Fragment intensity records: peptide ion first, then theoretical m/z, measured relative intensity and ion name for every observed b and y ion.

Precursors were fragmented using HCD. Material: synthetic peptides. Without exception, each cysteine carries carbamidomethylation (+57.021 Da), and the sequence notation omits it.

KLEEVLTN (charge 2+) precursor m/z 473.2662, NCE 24
133.061=100 y1
234.108=72 y2
242.186=4 b2
347.193=14 y3
356.716=4 b6++
371.229=5 b3
407.239=13 b7++
446.261=6 y4
500.271=6 b4
599.340=46 b5
712.424=90 b6
813.472=87 b7

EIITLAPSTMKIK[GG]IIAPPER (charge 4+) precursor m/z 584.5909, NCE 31
175.119=8 y1
243.134=29 b2
249.637=18 y4++
285.156=4 y5++
356.218=5 b3
401.214=11 y3
457.266=6 b4
498.267=100 y4
519.309=4 y8++
565.659=53 y14+++
569.304=56 y5
589.338=11 y15+++
639.898=7 y10++
641.387=5 b6
682.388=34 y6
705.419=9 y11++
755.942=14 y12++
770.942=3 b13++
795.472=12 y7
799.458=28 y13++
847.985=89 y14++
883.503=27 y15++
940.045=7 y16++
990.569=3 y17++
1037.610=5 y8
1150.694=4 y9

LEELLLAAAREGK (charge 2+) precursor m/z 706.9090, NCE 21
204.134=29 y2
243.134=11 b2
372.177=33 b3
485.261=30 b4
489.278=12 y4
521.324=9 y10++
560.315=14 y5
585.846=43 y11++
598.345=46 b5
631.352=45 y6
702.389=100 y7
711.429=32 b6
782.466=15 b7
815.473=74 y8
928.557=41 y9
1209.684=16 b11

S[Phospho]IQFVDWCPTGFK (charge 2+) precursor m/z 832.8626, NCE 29
147.113=7 y1
281.090=7 b2
294.181=6 y2
351.203=10 y3
409.148=31 b3
452.250=3 y4
549.303=52 y5
556.217=12 b4
692.821=6 y11++
709.334=38 y6
895.413=40 y7
1010.440=100 y8
1109.508=57 y9
1256.577=69 y10
1384.635=5 y11

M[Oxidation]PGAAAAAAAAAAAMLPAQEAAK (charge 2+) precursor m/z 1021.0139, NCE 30
147.113=3 y1
245.095=20 b2
289.187=5 y3
302.117=11 b3
373.154=17 b4
418.230=4 y4
444.191=23 b5
515.228=20 b6
546.288=5 y5
586.265=22 b7
657.302=22 b8
714.378=100 y7
728.340=17 b9
799.377=12 b10
827.462=17 y8
870.414=12 b11
941.451=7 b12
958.503=17 y9
1012.488=17 b13
1029.540=15 y10
1100.577=13 y11
1171.614=17 y12
1242.651=13 y13
1313.688=14 y14
1384.725=13 y15
1455.762=10 y16
1526.800=5 y17